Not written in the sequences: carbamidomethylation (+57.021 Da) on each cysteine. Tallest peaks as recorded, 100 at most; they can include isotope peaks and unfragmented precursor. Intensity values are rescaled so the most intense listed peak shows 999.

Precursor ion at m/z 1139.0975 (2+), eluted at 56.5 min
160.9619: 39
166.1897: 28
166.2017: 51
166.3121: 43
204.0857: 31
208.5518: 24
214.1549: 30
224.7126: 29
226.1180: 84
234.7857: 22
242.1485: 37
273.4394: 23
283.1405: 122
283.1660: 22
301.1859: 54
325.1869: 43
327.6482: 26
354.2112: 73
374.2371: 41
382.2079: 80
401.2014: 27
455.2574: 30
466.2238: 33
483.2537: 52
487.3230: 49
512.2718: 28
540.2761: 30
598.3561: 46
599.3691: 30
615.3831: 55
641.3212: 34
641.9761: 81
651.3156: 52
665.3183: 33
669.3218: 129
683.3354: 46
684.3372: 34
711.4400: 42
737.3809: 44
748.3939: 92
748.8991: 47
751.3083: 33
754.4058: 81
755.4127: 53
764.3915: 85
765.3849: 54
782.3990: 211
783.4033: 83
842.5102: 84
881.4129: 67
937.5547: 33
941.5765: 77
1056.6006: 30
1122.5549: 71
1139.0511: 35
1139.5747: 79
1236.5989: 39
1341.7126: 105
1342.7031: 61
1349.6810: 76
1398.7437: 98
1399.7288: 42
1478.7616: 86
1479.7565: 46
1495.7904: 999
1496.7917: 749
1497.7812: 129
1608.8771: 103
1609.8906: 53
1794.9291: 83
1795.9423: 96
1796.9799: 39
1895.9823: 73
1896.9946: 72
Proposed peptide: GPQVTGELPGPGMDVNLGALNLK
Confidence in the match: 99%
Mods: none
Chemical formula: C99H165N27O32S
Theoretical neutral mass: 2276.1835 Da
Intensity explained: 76%
Cleavages seen: 14 of 22
From protein: AHNAK nucleoprotein (AHNAK, A0A8C0MJ24)
Location: 5672-5694
Protein's organism: Canis lupus
Neutral mass: 2276.180 Da
Residues whose order the peaks leave open: G1-Q3, P11-M13, N16-L17, G18-A19, N21-K23
Ions assigned: y15 = 1495.7904; y15 iso1 = 1496.7917; b8 = 782.3990; b7 = 669.3218; b3 = 283.1405; y13 = 1341.7126; y16 = 1608.8771; y14 = 1398.7437; y18 iso1 = 1795.9423; y15++ = 748.3939; y15-NH3 = 1478.7616; b8-H2O = 764.3915; int(PQ) = 226.1180; y8 = 842.5102; y18 = 1794.9291; b8 iso1 = 783.4033; a8 = 754.4058; b4 = 382.2079; y9 = 941.5765; a4 = 354.2112; y19 = 1895.9823; y19 iso1 = 1896.9946; y6 = 615.3831; b8-NH3 = 765.3849; a8 iso1 = 755.4127; y16 iso1 = 1609.8906; b5 = 483.2537; b7-H2O = 651.3156; y4 = 487.3230; y15++ iso1 = 748.8991; y15-NH3 iso1 = 1479.7565; y6-NH3 = 598.3561; int(PQV) = 325.1869; y7-NH3 = 711.4400; y3 = 374.2371; int(LGA) = 242.1485; a7 = 641.3212; b5-NH3 = 466.2238; b6 = 540.2761; y10 = 1056.6006; a5 = 455.2574; int(TGEL) = 401.2014

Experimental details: Taxon: Canis lupus lupus. Enzyme: trypsin. Spectrometer: Q Exactive.